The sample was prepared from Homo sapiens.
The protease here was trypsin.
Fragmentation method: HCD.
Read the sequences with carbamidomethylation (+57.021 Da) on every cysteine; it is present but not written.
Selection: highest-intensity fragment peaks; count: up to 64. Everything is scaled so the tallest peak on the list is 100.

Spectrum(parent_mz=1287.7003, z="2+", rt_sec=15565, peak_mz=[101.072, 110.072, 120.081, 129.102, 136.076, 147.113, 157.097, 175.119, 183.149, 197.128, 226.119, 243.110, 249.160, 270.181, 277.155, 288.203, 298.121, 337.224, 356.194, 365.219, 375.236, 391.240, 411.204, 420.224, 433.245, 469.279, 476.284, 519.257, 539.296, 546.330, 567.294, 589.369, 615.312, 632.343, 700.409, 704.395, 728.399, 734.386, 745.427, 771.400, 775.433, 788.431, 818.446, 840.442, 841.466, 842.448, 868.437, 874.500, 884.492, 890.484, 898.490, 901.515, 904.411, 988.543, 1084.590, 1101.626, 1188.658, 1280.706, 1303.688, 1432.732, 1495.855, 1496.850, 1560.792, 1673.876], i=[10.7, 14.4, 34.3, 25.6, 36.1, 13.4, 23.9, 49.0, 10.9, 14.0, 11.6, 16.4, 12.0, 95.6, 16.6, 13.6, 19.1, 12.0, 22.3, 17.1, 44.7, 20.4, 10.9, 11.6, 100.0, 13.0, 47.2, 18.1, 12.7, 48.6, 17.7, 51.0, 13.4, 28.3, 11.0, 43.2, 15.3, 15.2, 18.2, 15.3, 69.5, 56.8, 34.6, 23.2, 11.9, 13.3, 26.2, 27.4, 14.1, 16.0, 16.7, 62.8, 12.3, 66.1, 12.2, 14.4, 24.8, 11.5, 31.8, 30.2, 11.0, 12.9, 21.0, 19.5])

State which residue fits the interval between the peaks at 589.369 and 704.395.
A difference of 115.026 is observed; it matches aspartate (D), residue mass 115.027.

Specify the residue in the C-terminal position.
Residue: arginine (R).

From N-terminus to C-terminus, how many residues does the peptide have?
Residue count: 22.

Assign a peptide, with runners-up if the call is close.
[Carbamyl]-IIYLNQLLQEDSLNVADLTSLR
Assignment confidence: 99%
Runners-up: none found

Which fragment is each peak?
175.119: y1+
288.203: y2+
375.236: y3+
476.284: y4+
589.369: y5+
704.395: y6+
775.433: y7+
874.500: y8+
988.543: y9+
1101.626: y10+
1188.658: y11+
1303.688: y12+
1432.732: y13+
1560.792: y14+
1673.876: y15+
157.097: b1+
270.181: b2+
433.245: b3+
546.330: b4+
788.431: b6+
901.515: b7+
771.400: b6-NH3+
884.492: b7-NH3+
129.102: a1+
243.110: int(NQ)
249.160: int(IY-CO)
277.155: int(IY)
356.194: int(LNQ)
469.279: int(LNQL)
519.257: int(YLNQ)
101.072: imm. Q
136.076: imm. Y

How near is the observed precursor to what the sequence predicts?
A theoretical m/z of 1287.6923 puts the error at +6.2 ppm.